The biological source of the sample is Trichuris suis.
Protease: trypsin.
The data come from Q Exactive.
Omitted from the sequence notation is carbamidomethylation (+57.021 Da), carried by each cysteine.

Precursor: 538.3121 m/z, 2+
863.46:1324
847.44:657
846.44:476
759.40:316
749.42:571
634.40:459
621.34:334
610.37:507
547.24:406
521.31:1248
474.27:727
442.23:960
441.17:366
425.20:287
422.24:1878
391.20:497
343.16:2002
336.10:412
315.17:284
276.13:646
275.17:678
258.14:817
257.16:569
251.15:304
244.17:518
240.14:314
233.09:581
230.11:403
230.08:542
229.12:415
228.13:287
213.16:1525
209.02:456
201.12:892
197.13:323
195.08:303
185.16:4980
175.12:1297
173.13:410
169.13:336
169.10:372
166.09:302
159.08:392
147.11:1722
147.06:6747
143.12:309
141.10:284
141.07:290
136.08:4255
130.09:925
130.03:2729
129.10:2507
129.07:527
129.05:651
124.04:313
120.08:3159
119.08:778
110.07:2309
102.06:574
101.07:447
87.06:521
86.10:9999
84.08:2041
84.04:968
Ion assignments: y1 +K (147.11); y2 +Q (275.17); y3 +F (422.24); y4 +V (521.31); y5 +I (634.40); y6 +D (749.42); y7 +N (863.46); b2 +VL (213.16); b4 +ND (442.23); y1-H2O (129.10); y1-NH3 (130.09); y2-H2O (257.16); y2-NH3 (258.14); y7-NH3 (846.44); a2 (185.16); int(DI-CO) (201.12); int(LN) (228.13); int(DI) (229.12); int(ND) (230.08); int(FQ) (276.13); int(LND) (343.16); Imm-Q-NH3 (84.04); Imm-K-NH3 (84.08); Imm-L/I (86.10); Imm-N (87.06); Imm-Q (101.07); Imm-F (120.08)
Matches:
1. VLNDIVFQK (confidence 0.99)
Share of listed intensity explained: 58% | Observed mass: 1074.610 Da | Order not shown by the fragments: V1-L2